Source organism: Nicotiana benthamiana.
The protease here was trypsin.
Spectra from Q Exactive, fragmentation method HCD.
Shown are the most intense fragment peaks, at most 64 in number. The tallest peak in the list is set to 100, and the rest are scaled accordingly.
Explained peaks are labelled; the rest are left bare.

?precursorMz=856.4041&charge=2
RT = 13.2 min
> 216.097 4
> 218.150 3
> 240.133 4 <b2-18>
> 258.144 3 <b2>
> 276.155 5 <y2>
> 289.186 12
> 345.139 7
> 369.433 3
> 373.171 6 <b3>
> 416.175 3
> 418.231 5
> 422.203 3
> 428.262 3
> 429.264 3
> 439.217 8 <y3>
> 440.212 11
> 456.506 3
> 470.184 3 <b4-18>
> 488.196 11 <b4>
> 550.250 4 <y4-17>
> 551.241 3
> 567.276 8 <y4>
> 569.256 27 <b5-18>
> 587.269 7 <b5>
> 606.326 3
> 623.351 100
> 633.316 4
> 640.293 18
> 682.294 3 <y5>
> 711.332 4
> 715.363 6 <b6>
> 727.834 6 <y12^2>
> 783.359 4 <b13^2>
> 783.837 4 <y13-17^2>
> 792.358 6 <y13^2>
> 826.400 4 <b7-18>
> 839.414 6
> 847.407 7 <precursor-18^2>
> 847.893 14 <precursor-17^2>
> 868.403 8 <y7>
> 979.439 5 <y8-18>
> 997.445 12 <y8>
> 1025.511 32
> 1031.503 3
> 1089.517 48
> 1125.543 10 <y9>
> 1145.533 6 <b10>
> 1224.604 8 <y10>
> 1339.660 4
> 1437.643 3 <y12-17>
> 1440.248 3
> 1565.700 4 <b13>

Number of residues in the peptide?
It has 14 residues.

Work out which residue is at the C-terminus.
The residue is lysine (K).

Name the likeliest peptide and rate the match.
KEDDVKESVDQYEK, probability 99%

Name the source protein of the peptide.
Heterogeneous nuclear ribonucleoprotein R-like isoform X1 (LOC104231744, A0A1U7X9H0, Nicotiana sylvestris), residues 84 to 97; the same sequence is also encoded elsewhere (other genes: 2).

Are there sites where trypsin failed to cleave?
Uncut after K1 and K6; total 2.

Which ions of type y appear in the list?
y2, y3, y4, y5, y7, y8, y9, y10, y12 and y13.